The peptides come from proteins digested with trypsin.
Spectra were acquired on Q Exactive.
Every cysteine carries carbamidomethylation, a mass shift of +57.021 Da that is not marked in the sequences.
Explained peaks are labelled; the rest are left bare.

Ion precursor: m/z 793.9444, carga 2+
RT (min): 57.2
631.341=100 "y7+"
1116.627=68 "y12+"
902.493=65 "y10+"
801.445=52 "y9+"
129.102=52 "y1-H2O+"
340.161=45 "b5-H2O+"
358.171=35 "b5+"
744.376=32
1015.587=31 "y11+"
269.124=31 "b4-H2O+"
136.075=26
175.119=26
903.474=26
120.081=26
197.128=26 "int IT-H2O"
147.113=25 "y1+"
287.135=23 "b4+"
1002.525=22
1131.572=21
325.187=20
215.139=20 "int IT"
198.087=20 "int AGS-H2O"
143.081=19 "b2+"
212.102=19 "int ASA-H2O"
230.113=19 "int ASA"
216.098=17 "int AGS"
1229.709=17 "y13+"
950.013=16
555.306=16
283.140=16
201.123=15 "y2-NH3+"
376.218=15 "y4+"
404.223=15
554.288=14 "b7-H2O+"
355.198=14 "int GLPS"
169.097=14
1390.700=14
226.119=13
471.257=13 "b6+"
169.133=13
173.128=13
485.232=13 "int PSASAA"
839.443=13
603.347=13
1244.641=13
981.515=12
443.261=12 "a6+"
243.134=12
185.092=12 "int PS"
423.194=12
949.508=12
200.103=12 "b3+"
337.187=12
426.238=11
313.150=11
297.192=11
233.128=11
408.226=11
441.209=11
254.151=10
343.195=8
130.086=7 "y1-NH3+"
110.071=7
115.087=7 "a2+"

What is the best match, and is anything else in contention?
AAGSAITLTGLPSASAAK
P(correct): 99%

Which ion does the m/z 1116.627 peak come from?
The ion observed at m/z 1116.627 is y12+. It represents the last 12 residues (TLTGLPSASAAK), charge 1+.

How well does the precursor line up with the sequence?
The mass error is +4.2 ppm, as the calculated m/z is 793.9410.